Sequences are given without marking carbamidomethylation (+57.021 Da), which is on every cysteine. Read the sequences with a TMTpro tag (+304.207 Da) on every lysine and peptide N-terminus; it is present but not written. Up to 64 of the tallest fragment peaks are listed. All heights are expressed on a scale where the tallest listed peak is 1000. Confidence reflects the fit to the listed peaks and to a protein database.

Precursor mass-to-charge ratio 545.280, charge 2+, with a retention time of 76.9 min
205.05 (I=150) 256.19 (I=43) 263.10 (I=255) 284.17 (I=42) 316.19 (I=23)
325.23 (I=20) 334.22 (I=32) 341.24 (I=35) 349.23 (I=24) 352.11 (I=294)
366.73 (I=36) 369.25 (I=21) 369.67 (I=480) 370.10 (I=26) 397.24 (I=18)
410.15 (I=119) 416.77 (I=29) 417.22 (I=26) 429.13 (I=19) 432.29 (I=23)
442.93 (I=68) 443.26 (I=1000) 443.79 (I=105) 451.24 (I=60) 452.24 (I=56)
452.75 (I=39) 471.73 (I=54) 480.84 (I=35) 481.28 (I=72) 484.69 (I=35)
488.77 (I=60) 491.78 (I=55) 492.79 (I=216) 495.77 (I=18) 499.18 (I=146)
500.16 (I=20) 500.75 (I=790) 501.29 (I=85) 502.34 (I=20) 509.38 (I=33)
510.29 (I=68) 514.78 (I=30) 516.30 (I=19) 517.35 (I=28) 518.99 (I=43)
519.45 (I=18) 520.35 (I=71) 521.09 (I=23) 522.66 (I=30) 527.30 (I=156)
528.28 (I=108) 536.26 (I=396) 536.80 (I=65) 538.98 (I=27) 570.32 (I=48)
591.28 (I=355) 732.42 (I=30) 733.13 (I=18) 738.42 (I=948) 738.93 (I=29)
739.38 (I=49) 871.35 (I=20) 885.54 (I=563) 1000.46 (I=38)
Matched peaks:
b5	738.42
b6	885.54
parent-H2O^2+	536.26
b4	591.28
y3	352.11
y2	205.05
y4	499.18
b3	520.35
y5	570.32
b7	1000.46
y4 iso1	500.16
Proposed peptide: SGAAFFDA
ID confidence: very high, 99%
Mods: only the fixed ones
Formula: C44[13C]7H73N9[15N]2O15
Explained intensity: 39%
Bonds covered: 5 of 7
From protein: O-methyltransferase (KY5_6675, A0A291QJR9)
Position in protein: 152-159
Species: Streptomyces formicae
Observed mass: 1088.545 Da
Residues whose order the peaks leave open: S1-A3

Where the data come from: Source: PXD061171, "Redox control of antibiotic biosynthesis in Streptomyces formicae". Source organism: Streptomyces formicae. Experimental condition: material: whole-cell biomass; medium: SFM agar; time: 5 days growth. Digestion: trypsin. Run on Orbitrap Eclipse, fragmented with CID. Fragment masses are of low resolution, good to about 0.5 m/z.